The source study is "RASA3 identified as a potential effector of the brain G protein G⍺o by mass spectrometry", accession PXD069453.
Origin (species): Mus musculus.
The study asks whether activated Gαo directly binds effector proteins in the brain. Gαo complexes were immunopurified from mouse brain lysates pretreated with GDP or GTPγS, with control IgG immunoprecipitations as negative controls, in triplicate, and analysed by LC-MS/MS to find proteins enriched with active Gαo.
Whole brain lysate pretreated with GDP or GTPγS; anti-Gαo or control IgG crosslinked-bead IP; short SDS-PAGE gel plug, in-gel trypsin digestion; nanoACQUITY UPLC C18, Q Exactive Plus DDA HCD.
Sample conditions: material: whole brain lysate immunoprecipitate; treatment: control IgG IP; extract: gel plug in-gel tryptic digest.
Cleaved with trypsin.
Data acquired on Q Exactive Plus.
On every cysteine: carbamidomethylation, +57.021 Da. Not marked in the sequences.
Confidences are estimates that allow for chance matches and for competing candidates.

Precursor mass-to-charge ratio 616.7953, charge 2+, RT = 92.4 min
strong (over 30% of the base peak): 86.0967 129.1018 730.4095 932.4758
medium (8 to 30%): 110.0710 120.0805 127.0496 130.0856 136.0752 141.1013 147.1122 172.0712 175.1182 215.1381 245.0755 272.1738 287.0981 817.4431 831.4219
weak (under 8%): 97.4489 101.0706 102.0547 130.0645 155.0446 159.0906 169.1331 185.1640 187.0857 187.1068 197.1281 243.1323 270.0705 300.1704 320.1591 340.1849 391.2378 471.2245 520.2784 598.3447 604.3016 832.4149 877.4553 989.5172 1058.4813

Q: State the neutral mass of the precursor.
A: The value is 1231.576 Da, the product of (m/z − 1.00728) and 2.

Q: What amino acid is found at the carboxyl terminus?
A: K = lysine.

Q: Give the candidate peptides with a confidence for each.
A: GNDESPIEMIK
Est. probability: 0.99

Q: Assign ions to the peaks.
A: y1 (147.1122), y3 (391.2378), y4 (520.2784), y6 (730.4095), y7 (817.4431), b2 (172.0712), b3 (287.0981), y1-H2O (129.1018), y1-NH3 (130.0856), b2-NH3 (155.0446), b3-NH3 (270.0705), internal-IE-CO (215.1381), internal-IE (243.1323), internal-DE (245.0755), internal-PIE (340.1849), internal-PIEM (471.2245), L/I immonium (86.0967), E immonium (102.0547)

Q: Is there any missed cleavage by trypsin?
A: The peptide contains none.

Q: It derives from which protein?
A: WD repeat-containing protein 11 (Wdr11, Q8K1X1), residues 564 to 574.